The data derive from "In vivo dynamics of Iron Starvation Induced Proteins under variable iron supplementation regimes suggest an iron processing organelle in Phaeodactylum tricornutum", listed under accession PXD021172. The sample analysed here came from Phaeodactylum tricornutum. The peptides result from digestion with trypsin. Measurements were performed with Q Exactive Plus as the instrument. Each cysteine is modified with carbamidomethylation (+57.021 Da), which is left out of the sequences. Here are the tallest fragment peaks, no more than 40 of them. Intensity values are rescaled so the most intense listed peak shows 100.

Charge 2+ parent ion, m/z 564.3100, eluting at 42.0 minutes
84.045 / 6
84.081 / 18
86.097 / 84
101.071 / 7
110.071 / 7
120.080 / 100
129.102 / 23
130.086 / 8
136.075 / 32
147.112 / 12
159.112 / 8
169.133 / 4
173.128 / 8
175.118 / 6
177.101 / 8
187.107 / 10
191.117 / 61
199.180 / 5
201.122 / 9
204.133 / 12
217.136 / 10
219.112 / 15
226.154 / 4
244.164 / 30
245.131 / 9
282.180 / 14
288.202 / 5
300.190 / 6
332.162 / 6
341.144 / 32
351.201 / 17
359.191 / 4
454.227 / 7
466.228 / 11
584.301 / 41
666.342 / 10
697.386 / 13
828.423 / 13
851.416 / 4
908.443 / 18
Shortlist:
1. VSIMLPQDPK - almost certain
Calculated mass: 1126.6056 Da | Error: -0.2 ppm | Bond coverage: 7 of 9 | Precursor neutral mass: 1126.605 Da
Peaks accounted for:
84.05 imm. Q-NH3
84.08 imm. K-NH3
86.10 imm. L/I
101.07 imm. Q
129.10 y_1-H2O
130.09 y_1-NH3
147.11 y_1
159.11 a_2
187.11 b_2
226.15 y_2-H2O
244.16 y_2
282.18 b_3-H2O
300.19 b_3
332.16 int SIM
341.14 int PQD
359.19 y_3
454.23 int LPQD
584.30 y_5
697.39 y_6
828.42 y_7
Probably co-isolated: AFGGQSLDFGK/2 at m/z 563.78, with y_2 204.13, b_2 219.11, y_3 351.20, y_4 466.23, y_6 666.34, y_8 851.42, y_9 908.44